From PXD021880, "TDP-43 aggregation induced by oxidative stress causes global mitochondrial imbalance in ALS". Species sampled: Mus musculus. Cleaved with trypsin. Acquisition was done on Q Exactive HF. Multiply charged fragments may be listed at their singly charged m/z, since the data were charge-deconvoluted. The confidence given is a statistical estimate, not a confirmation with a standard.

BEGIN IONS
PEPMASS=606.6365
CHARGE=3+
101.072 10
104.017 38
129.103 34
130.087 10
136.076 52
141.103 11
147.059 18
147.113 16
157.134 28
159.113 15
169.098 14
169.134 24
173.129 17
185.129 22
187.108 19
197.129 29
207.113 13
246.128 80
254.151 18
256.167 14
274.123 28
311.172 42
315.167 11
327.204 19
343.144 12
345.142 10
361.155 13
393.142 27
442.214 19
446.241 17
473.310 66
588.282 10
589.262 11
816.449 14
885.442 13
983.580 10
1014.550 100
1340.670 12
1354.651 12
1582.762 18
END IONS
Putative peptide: C(pam)VSVQTDPTDEVPTKK, probability 40%
Observed mass: 1816.888 Da
Peak identities: 101.072 -> imm Q; 129.103 -> y(1)-18; 130.087 -> y(1)-17; 147.059 -> a(1); 147.113 -> y(1); 159.113 -> int VS-28; 169.098 -> int VS-18; 169.134 -> int VP-28; 187.108 -> int VS; 197.129 -> int VP; 246.128 -> a(2); 274.123 -> b(2); 315.167 -> int SVQ; 327.204 -> int PTK; 343.144 -> b(3)-18; 345.142 -> int QTD; 361.155 -> b(3); 442.214 -> b(4)-18; 473.310 -> y(4); 588.282 -> b(5); 816.449 -> y(7); 1014.550 -> y(9); 1340.670 -> y(12)-18